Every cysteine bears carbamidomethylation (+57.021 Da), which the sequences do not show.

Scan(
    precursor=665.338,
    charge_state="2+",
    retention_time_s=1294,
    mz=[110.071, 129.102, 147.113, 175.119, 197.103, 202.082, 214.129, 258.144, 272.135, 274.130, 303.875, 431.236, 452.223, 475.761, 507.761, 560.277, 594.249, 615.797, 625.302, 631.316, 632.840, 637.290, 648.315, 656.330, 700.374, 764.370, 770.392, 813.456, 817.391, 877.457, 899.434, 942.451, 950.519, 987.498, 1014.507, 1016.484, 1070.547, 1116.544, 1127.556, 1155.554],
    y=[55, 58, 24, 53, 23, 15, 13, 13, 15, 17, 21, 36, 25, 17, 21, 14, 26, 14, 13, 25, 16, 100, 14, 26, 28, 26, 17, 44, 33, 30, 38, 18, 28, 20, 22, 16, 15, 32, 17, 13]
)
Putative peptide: GREGLWAEGQAR
Confidence in the match: high, 99%
Next best: none
Elemental formula: C56H88N20O18 | Explained intensity: 34% | Bonds covered: 7 of 11 | Measured neutral mass: 1328.661 Da
Fragment matches: {"175.12": "y1+", "197.10": "b2-NH3+", "214.13": "b2+", "431.24": "y4+", "560.28": "y5+", "631.32": "y6+", "656.33": "parent-H2O++", "770.39": "b7+", "817.39": "y7+", "899.43": "b8+", "987.50": "y9+", "1116.54": "y10+", "1127.56": "a11+", "1155.55": "b11+"}

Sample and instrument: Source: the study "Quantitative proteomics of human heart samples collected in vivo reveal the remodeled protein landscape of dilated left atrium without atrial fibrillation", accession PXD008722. Sampled organism(s): Homo sapiens. Sample details: material: right atrium biopsy; clinical group: mitral valve regurgitation; fraction: 9. The protease here was trypsin. Peptides were fragmented with HCD and the spectra were recorded on Q Exactive.